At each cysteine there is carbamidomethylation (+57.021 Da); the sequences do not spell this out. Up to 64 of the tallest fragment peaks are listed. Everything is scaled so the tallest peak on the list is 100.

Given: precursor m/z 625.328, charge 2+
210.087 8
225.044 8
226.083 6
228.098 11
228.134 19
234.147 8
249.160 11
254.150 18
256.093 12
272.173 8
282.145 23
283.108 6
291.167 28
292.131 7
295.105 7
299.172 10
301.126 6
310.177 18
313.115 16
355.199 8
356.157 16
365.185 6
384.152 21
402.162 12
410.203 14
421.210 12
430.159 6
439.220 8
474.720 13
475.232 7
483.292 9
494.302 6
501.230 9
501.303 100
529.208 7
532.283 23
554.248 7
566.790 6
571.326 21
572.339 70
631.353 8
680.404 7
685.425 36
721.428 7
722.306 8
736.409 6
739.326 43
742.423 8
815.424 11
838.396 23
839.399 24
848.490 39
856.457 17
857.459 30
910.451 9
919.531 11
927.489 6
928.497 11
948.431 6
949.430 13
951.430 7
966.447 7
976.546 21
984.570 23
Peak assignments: y(2) 234.147, y(3) 291.167, y(5) 501.303, y(6) 572.339, y(7) 685.425, y(8) 848.490, y(9) 919.531, y(10) 976.546, b(5) 402.162, y(5)-H2O 483.292, b(3)-H2O 256.093, b(4)-H2O 313.115, b(5)-H2O 384.152, internal-GAY 292.131, internal-PIGS 355.199
Proposed sequence: DGTGAYLAPIGSK
Confidence: 99%
Alternatives: n/a
Mods: none | Formula: C55H88N14O19 | Neutral mass: 1248.641 Da

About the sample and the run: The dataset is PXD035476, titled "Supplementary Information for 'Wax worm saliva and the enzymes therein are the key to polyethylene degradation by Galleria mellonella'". The analysed material came from Galleria mellonella. Experimental condition: material: saliva; time: larva; medium: beeswax. Digestion: trypsin. Measurements were performed with Q Exactive HF as the instrument.